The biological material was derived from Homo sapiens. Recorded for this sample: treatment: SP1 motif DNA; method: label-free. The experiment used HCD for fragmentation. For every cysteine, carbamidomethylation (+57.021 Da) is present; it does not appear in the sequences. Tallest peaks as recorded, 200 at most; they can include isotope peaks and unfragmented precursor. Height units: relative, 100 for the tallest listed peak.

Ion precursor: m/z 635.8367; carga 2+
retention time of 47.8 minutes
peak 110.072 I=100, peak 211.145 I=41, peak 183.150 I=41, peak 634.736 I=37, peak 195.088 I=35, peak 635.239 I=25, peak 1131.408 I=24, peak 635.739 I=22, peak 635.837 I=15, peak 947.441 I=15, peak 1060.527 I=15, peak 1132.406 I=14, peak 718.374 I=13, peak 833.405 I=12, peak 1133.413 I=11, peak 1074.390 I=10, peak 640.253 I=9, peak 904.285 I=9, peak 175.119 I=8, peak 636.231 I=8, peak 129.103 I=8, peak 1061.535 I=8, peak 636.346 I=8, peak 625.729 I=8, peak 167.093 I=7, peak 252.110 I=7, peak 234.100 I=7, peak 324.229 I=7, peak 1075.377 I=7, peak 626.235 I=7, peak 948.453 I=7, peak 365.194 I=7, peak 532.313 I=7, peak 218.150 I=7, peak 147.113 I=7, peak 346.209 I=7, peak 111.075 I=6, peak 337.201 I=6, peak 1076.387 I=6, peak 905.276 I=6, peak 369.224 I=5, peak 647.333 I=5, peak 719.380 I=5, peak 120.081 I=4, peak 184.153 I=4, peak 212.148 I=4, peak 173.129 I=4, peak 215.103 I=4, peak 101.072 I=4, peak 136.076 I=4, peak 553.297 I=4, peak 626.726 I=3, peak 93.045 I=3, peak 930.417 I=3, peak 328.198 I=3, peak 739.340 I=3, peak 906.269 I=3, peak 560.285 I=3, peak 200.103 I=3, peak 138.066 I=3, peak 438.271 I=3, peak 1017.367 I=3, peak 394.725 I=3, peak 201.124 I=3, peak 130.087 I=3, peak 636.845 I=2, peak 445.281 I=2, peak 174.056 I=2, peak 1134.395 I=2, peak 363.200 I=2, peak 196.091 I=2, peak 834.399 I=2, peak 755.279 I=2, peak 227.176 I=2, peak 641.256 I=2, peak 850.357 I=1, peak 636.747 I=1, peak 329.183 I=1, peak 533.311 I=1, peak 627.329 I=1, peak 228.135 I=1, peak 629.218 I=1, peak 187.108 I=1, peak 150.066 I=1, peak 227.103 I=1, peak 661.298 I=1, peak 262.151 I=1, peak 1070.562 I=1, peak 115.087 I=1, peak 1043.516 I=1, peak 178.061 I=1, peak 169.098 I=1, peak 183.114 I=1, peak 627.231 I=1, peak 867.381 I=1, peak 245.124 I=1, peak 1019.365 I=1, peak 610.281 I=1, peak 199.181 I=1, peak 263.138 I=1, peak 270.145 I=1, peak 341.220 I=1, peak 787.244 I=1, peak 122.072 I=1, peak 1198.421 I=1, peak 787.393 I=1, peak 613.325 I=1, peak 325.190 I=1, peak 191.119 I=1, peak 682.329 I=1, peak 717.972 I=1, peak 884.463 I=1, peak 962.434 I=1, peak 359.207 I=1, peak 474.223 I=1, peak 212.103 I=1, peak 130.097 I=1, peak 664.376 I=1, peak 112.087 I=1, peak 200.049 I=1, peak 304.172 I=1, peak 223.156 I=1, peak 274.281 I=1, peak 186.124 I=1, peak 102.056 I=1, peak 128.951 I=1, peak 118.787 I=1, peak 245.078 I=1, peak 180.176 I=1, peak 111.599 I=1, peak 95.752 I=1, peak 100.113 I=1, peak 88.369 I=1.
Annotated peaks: y(1) = 147.113, y(2) = 218.150, y(3) = 346.209, y(4) = 445.281, y(5) = 532.313, y(6) = 647.333, y(7) = 718.374, y(8) = 833.405, y(9) = 947.441, y(9)++ = 474.223, y(10) = 1060.527, b(2) = 211.145, b(3) = 324.229, b(4) = 438.271, b(5) = 553.297, y(1)-H2O = 129.103, y(1)-NH3 = 130.087, y(2)-NH3 = 201.124, y(3)-H2O = 328.198, y(3)-NH3 = 329.183, y(9)-NH3 = 930.417, a(2) = 183.150, precursor-NH3++ = 627.329, precursor++ = 635.837, internal-LLN = 341.220, immonium Q = 101.072, a(2) isotope = 184.153, b(2) isotope = 212.148, y(5) isotope = 533.311, y(7) isotope = 719.380, y(9) isotope = 948.453, y(10) isotope = 1061.535
Assignment: PLLNN[Deamidated]ADSVQAK
ID confidence: confident
Chemical formula: C54H91N15O20
Precursor error: +1.9 ppm
Share of listed intensity explained: 33%
Source protein: Poly [ADP-ribose] polymerase 1 (PARP1, P09874)
Location: 750-761
Organism: Homo sapiens
Neutral mass: 1269.659 Da